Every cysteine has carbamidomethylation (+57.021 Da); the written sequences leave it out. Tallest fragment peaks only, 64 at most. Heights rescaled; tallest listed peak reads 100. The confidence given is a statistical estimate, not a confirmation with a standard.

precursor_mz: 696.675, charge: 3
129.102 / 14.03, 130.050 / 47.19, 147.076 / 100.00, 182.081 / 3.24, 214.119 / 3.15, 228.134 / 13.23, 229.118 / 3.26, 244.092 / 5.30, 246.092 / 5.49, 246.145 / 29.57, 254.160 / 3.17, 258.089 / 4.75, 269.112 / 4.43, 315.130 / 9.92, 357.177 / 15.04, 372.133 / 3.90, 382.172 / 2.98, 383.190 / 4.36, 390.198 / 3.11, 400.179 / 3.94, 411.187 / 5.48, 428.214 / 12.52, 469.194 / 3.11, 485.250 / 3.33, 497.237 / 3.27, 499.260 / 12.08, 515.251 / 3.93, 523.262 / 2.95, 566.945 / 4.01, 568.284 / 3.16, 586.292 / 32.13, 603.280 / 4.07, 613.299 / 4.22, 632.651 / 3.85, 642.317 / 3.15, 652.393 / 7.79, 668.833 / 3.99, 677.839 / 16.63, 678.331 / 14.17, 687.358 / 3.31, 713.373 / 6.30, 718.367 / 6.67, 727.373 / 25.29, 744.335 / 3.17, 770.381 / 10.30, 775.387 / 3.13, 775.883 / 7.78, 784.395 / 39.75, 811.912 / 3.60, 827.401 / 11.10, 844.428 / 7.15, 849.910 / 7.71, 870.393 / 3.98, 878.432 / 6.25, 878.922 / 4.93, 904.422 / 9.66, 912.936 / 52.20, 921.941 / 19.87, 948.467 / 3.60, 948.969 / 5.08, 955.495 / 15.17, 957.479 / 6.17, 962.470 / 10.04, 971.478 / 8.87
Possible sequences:
#1 RPSSASPSGKPSGSAVNMGSVQ: 99%
Mods: none
Bond coverage: 14 of 21
Species: Homo sapiens
Neutral mass: 2087.003 Da
Specificity: one end was not made by the enzyme
Order not shown by the fragments: R1-P2, S3-A5, P7-S8, P11-S14
Fragment ions: y1 (147.076), y2 (246.145), y4 (390.198), b2 (254.160), b5 (499.260), b6 (586.292), b8 (770.381), b9 (827.401), b10 (955.495), b14++ (642.317), b15++ (677.839), b16++ (727.373), b17++ (784.395), b18++ (849.910), b19++ (878.432), b20++ (921.941), b21++ (971.478), y1-NH3 (130.050), y2-H2O (228.134), y2-NH3 (229.118), b6-H2O (568.284), b15-H2O++ (668.833), b16-H2O++ (718.367), b17-H2O++ (775.387), b17-NH3++ (775.883), b20-H2O++ (912.936), b21-H2O++ (962.470), int(VN) (214.119), int(NM) (246.092), int(PSGSA) (400.179)

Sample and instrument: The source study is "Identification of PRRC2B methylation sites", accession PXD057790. The sample was obtained from Homo sapiens. Experimental condition: strain: HEK 293T; extract: chymotrypsin digest. Peptides were produced with chymotrypsin as the protease. How were the spectra acquired? On Q Exactive, using HCD.